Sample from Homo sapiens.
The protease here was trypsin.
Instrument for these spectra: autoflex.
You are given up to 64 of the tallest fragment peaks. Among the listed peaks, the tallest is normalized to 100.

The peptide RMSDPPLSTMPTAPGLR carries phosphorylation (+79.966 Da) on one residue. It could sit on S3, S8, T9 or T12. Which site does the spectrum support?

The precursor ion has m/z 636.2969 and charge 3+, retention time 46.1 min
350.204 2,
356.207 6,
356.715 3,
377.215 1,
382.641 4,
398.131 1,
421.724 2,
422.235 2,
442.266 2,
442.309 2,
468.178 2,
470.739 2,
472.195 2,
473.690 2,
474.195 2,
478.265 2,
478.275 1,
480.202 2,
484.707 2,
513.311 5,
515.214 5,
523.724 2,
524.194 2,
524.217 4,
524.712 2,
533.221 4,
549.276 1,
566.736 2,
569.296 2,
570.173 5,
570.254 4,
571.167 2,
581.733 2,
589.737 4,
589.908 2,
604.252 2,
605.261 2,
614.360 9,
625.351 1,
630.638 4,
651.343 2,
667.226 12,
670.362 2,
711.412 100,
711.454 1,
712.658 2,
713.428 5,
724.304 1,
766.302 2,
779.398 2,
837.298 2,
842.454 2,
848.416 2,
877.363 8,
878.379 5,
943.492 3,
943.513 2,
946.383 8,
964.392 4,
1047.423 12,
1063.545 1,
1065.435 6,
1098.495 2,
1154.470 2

The position is S3, as in RMS[Phospho]DPPLSTMPTAPGLR. The site that agrees with b4+ at 570.173, b5+ at 667.226 and b7+ at 877.363 is S3 and not S8. b4+ at 570.173, b5+ at 667.226 and b7+ at 877.363: consistent with S3, not with T9. y6+ at 614.360, b5+ at 667.226 and y7+ at 711.412: consistent with S3, not with T12.

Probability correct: 99%
Explained peaks: {"y5+": 513.311, "y6+": 614.360, "y7+": 711.412, "y7++": 356.207, "y8+": 842.454, "y8++": 421.724, "y9+": 943.513, "b4+": 570.173, "b5+": 667.226, "b6++": 382.641, "b7+": 877.363, "b8+": 964.392, "b9+": 1065.435, "b9++": 533.221, "b4-H3PO4+": 472.195, "b8-H2O+": 946.383, "b8-H2O++": 473.690, "b9-H2O+": 1047.423, "b9-H2O++": 524.217, "b9-NH3++": 524.712, "b10-H3PO4+": 1098.495, "b10-H2O++": 589.737, "b13-H2O++": 724.304, "b8-H2O++ isotope": 474.195}